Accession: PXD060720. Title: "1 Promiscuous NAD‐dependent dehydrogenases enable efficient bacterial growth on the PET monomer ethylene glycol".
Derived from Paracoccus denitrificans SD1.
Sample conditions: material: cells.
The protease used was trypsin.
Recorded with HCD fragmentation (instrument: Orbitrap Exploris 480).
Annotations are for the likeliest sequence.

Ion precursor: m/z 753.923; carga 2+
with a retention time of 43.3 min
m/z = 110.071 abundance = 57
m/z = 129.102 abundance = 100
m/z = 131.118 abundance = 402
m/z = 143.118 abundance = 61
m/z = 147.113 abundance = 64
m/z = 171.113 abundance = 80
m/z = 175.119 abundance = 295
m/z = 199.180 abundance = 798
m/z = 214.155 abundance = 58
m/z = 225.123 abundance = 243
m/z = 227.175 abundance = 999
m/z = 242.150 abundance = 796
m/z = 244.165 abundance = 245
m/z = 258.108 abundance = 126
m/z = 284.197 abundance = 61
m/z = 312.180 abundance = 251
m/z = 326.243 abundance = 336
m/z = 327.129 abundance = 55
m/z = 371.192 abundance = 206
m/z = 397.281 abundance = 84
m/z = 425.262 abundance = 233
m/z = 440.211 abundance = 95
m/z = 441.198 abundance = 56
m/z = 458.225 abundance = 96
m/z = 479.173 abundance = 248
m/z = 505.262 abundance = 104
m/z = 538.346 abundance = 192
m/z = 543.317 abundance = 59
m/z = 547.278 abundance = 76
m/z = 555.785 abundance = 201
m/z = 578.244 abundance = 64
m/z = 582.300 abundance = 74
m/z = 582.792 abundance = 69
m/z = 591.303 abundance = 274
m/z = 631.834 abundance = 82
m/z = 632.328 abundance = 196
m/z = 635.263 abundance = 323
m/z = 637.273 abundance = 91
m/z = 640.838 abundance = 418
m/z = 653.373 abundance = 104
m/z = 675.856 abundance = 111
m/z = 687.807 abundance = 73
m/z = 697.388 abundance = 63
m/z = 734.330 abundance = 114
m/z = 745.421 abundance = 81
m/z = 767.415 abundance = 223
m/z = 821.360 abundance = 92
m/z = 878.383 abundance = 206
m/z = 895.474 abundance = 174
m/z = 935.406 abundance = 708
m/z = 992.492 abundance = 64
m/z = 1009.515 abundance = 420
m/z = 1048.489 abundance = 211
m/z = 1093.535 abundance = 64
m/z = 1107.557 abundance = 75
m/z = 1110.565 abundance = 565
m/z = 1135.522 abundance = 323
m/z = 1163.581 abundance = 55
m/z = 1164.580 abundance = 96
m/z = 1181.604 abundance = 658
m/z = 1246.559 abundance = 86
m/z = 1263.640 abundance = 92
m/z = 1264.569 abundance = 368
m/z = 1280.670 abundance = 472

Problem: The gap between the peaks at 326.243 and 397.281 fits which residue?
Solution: Gap 71.038: alanine (A), residue mass 71.037.

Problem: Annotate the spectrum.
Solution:
y(1) +R	175.119
y(2) +H	312.180
y(3) +L	425.262
y(4) +I	538.346
y(5) +D	653.373
y(6) +N	767.415
y(7) +Q	895.474
y(8) +N	1009.515
y(8) 2+	505.262
y(9) +T	1110.565
y(9) 2+	555.785
y(10) +A	1181.604
y(10) 2+	591.303
y(11) +V	1280.670
y(11) 2+	640.838
b(2) +LI	227.175
b(3) +V	326.243
b(4) +A	397.281
y(8)-NH3	992.492
y(9)-NH3	1093.535
y(9)-NH3 2+	547.278
y(10)-H2O	1163.581
y(10)-NH3	1164.580
y(10)-H2O 2+	582.300
y(10)-NH3 2+	582.792
y(11)-NH3	1263.640
y(11)-H2O 2+	631.834
y(11)-NH3 2+	632.328
a(2)	199.180
internal VA-CO	143.118
internal VA	171.113
internal IVA	284.197
immonium H	110.071

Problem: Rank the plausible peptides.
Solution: LIVATNQNDILHR
Match probability: 99%

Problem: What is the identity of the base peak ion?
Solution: The ion observed at m/z 227.175 is b(2). It represents the first 2 residues (LI), charge 1+.

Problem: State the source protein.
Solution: Threonine synthase (Pden_4315, A1BA35), residues 276 to 288.

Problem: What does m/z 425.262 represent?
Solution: At m/z 425.262 the ion is y(3), which denotes the last 3 residues (LHR), charge 1+.